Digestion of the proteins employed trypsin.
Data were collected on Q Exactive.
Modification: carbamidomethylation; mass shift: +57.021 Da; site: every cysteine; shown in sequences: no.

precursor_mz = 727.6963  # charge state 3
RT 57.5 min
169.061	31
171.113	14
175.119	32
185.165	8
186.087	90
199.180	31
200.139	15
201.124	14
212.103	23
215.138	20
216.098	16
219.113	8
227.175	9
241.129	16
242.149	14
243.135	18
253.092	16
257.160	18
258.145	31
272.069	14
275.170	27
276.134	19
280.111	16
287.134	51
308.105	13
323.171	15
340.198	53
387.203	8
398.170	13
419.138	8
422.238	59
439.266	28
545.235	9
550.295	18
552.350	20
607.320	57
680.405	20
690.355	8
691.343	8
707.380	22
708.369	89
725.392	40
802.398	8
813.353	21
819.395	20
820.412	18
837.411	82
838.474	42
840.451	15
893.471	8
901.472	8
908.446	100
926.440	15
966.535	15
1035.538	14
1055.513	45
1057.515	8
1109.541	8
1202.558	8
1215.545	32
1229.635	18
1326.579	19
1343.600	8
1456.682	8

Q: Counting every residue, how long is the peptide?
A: 19 residues long.

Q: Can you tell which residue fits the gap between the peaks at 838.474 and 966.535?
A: A gap of 128.061 fits glutamine (Q), residue mass 128.059.

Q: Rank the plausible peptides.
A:
  ANTPNKVIQCFAETGQFQK (secure)

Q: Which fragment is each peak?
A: y8 908.446, b2 186.087, y6 708.369, y7 837.411, y3 422.238, y5 607.320, int PNK 340.198, b3 287.134, y9 1055.513, b8 838.474, b7 725.392, y10 1215.545, y2-NH3 258.145, b2-NH3 169.061, int PNKV 439.266, y2 275.170, int PN 212.103, b7-H2O 707.380, int PNKVI 552.350, y7-H2O 819.395, int PNKVIQ 680.405, int QF 276.134, y11-NH3 1326.579, y4 550.295, y2-H2O 257.160, int CF-CO 280.111, int NT 216.098, b9 966.535, int IQ 242.149, int CF 308.105, y12 1456.682, y6-NH3 691.343, b10-NH3 1109.541, y6-H2O 690.355, y11 1343.600, int FA 219.113

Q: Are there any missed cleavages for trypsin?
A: Uncut after K6; total 1.

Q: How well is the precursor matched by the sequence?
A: The error is -0.6 ppm, given a calculated m/z of 727.6968.